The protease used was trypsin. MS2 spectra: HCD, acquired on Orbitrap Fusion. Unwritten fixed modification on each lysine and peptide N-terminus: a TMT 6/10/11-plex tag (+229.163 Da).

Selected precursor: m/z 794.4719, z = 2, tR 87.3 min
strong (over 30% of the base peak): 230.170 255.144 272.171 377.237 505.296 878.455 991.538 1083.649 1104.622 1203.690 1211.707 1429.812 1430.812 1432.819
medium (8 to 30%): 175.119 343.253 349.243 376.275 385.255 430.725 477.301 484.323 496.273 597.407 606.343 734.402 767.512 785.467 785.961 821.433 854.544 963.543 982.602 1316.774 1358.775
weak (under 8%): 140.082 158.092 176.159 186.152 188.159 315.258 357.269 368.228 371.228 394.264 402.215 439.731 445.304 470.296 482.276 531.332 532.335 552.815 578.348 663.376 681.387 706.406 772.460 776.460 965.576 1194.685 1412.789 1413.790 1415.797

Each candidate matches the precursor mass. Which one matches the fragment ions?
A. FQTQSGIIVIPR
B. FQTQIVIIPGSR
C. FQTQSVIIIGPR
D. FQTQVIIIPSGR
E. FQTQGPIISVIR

A
Number of matched b and y ions: 20 for A, 10 for B, 13 for C, 9 for D and 9 for E.

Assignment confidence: confident
Interpreted peaks: y1 = 175.119, y2 = 272.171, y3 = 385.255, y4 = 484.323, y5 = 597.407, y7 = 767.512, y8 = 854.544, y9 = 982.602, y10 = 1083.649, y11 = 1211.707, b1 = 377.237, b2 = 505.296, b3 = 606.343, b4 = 734.402, b5 = 821.433, b6 = 878.455, b7 = 991.538, b8 = 1104.622, b9 = 1203.690, b10 = 1316.774, y1-NH3 = 158.092, y2-NH3 = 255.144, y3-NH3 = 368.228, y9-NH3 = 965.576, y11-NH3 = 1194.685, a1 = 349.243, a2 = 477.301, a3 = 578.348, a4 = 706.406, a7 = 963.543, prec-H2O++ = 785.467, prec-NH3++ = 785.961, internal-SGII = 371.228, intact tag = 230.170